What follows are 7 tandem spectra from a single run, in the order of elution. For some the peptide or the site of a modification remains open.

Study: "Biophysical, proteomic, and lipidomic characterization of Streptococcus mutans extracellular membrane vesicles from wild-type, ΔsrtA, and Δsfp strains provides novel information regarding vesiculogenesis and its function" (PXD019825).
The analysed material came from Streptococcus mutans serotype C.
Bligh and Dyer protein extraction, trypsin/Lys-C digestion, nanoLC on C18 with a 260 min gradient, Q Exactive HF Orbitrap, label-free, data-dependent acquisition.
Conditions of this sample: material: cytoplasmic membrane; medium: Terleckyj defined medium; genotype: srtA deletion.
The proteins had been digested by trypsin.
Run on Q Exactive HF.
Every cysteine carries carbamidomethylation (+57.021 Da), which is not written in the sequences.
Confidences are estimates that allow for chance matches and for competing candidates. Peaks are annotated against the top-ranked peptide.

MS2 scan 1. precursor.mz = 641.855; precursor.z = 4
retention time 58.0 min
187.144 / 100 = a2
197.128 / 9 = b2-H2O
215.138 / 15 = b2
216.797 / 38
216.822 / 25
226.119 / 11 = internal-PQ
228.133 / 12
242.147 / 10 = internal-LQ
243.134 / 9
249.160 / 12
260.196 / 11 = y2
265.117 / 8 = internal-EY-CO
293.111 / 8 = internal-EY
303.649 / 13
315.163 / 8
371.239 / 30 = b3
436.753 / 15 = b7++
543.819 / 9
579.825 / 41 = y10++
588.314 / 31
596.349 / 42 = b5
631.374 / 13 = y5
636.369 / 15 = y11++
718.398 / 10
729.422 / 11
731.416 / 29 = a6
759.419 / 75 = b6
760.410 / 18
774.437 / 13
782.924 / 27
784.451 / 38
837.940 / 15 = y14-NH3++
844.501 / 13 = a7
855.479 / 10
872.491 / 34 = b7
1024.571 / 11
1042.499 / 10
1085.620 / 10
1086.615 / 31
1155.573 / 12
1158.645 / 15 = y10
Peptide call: TLRPQYLQEYIGQDKVKDQLK with an M+1 precursor [90%]

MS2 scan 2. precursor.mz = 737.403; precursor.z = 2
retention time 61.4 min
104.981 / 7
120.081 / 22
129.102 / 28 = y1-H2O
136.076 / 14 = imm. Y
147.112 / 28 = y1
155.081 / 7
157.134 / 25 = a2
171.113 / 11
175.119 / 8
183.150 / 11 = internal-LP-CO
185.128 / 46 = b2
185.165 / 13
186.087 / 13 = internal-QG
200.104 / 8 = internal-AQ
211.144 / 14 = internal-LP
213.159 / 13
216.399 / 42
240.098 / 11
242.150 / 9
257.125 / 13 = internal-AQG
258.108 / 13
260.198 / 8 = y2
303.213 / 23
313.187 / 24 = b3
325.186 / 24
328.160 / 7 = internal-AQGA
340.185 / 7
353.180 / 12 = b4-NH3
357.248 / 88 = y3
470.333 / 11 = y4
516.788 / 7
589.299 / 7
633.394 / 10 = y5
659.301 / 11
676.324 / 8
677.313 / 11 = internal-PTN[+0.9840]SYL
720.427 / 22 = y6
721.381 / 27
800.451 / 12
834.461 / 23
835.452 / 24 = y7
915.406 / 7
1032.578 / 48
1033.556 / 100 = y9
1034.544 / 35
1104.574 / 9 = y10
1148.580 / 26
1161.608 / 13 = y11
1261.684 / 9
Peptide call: LAQGAPTN[+0.9840]SYLPLK [90%]

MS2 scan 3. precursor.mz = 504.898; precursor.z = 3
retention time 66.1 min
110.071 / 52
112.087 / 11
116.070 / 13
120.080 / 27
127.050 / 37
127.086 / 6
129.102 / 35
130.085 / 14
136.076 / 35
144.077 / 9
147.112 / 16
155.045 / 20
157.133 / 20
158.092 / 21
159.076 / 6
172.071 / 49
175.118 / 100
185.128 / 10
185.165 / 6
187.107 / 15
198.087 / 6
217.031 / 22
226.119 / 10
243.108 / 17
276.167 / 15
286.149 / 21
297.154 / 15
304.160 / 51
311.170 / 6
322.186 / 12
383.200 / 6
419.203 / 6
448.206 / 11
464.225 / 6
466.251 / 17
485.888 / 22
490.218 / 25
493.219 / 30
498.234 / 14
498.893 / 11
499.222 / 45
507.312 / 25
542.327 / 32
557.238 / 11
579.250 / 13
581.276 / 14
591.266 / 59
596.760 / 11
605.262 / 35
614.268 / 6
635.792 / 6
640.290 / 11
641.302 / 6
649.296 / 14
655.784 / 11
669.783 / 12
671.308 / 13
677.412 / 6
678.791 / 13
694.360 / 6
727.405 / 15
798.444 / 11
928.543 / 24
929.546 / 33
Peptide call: no confident match

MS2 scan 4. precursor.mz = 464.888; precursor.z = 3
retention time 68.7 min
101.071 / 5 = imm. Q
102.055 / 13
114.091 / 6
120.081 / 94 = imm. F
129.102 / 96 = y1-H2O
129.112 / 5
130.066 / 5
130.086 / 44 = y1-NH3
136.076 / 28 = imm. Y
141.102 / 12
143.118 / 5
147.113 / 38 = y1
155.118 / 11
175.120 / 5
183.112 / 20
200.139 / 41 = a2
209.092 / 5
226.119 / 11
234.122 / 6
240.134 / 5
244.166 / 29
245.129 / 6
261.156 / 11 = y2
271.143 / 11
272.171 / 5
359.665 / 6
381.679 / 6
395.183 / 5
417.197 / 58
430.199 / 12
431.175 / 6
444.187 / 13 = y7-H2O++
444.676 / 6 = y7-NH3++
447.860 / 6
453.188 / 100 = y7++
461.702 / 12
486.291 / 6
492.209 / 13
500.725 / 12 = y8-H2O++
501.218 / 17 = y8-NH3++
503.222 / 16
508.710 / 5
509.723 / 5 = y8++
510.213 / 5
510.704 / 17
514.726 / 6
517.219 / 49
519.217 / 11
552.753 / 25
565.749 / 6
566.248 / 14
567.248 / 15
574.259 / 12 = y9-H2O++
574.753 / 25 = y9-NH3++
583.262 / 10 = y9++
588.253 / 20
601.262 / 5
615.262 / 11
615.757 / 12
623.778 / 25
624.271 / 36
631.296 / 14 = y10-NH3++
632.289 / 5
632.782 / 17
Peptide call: NLFLTYDQVNK plus a calcium ion in place of two protons (+37.947 Da), site not determined [90%]

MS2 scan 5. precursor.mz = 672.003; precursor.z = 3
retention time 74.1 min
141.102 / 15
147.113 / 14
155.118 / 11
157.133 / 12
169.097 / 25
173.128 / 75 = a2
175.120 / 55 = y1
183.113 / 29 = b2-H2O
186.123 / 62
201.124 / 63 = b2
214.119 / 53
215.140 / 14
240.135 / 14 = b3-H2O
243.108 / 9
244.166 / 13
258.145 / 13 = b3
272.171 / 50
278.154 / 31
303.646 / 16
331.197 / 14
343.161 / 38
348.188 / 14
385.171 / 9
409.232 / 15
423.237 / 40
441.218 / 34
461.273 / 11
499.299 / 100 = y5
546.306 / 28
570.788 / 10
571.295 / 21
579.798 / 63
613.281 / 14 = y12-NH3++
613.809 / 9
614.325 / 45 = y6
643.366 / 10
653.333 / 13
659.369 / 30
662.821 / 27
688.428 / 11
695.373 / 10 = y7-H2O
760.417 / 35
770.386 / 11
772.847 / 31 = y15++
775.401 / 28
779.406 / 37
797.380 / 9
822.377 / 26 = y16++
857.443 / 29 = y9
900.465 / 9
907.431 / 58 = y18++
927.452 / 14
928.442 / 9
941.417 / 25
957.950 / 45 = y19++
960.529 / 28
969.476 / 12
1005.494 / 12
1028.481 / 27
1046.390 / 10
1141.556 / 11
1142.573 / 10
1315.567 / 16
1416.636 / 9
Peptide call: VTGLVNSTESFGSVDGPGIR with a sodium ion in place of a proton (+21.982 Da) (unlocalised) [40%]

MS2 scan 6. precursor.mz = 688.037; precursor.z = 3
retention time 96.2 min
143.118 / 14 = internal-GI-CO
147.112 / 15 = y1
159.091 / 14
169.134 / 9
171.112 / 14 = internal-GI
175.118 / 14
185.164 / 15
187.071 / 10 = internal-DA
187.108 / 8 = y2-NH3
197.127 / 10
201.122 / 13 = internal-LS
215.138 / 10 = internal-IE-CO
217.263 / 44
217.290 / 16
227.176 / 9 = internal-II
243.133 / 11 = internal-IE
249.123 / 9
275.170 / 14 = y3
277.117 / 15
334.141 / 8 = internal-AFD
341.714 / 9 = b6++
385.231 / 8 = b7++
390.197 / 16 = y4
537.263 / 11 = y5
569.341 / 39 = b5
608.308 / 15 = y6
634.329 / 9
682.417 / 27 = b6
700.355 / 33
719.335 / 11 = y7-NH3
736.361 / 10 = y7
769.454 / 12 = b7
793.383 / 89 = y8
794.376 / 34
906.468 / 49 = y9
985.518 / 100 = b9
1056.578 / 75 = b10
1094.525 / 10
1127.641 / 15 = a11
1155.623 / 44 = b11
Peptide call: RGIIELSTDAVIGQAFDAGK with an M+1 precursor [99%]

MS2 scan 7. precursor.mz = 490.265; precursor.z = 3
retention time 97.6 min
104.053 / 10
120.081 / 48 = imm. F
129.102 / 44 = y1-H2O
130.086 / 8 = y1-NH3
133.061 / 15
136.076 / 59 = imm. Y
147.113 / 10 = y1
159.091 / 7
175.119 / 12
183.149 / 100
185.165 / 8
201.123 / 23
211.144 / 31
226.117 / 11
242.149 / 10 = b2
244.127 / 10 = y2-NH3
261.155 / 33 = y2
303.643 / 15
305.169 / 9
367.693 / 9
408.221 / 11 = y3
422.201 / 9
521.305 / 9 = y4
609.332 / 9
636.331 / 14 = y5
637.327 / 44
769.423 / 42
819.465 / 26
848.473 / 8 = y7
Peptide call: QINTYLVDIFNK with an M+1 precursor [90%]; or QIN[+0.9840]TYLVDIFNK [10%]
The extra dalton could be deamidation or an isotope peak.